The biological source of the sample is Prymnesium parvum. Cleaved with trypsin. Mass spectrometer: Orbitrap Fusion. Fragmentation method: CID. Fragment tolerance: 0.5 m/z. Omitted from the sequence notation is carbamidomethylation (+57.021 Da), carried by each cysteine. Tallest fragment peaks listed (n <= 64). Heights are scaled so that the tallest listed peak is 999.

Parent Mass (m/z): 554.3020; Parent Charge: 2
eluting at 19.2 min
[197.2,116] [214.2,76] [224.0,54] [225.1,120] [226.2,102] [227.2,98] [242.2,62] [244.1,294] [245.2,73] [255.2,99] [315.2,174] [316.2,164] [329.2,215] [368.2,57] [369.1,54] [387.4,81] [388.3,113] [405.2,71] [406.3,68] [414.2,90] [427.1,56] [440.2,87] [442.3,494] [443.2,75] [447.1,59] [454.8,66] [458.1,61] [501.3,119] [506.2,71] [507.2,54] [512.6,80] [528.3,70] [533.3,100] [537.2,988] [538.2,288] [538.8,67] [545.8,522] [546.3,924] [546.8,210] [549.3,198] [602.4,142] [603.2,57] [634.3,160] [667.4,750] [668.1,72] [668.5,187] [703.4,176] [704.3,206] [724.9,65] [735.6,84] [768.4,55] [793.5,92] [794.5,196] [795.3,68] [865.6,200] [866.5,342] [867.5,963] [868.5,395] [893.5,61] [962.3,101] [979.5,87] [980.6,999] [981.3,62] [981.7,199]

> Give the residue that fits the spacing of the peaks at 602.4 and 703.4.
It works out to 101.0, which fits threonine (T) (residue mass 101.0).

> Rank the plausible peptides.
KLYTTGEAPK
Est. probability: 99%

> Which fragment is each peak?
a2 = 214.2, y2 = 244.1, y3 = 315.2, b3-NH3 = 388.3, b3 = 405.2, y5 = 501.3, precursor-NH3(2+) = 546.3, y6 = 602.4, y6 isotope = 603.2, y7 = 703.4, b7 = 793.5, y8 = 866.5, y9 = 979.5

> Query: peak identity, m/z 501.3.
m/z: 501.3 | Ion: y5 | Description: the last 5 residues (GEAPK), charge 1+